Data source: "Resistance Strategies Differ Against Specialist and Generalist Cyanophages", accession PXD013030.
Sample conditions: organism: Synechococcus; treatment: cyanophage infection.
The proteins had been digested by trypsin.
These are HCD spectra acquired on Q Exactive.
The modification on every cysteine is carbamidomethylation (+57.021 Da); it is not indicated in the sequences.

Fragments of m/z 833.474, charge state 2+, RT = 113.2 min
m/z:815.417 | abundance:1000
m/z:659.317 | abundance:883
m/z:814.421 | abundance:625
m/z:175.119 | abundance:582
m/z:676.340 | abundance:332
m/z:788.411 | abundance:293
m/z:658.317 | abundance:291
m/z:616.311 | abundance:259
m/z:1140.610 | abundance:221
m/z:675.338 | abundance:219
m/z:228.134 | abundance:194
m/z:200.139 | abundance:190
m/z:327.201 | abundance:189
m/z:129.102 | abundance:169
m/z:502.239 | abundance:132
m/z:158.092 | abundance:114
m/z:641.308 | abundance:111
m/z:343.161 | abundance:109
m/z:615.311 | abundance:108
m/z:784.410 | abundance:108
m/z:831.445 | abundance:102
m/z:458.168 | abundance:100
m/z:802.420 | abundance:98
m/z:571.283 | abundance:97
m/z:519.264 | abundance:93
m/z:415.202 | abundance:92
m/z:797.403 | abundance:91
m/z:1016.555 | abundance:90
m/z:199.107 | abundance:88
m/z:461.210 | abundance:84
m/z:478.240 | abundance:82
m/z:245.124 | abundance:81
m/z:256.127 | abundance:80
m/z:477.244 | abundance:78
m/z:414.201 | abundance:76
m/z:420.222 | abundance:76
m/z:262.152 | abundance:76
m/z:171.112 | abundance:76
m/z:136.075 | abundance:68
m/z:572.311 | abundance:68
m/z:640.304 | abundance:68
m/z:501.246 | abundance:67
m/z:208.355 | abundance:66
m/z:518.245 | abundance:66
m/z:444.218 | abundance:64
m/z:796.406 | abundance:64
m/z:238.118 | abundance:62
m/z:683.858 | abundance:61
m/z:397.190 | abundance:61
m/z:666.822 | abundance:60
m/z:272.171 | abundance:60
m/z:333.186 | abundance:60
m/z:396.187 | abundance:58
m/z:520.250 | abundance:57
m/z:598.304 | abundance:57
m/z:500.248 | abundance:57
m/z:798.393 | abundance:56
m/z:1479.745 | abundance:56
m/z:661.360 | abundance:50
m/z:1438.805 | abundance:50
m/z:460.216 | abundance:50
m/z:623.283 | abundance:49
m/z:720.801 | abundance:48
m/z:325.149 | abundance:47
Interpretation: no reliable match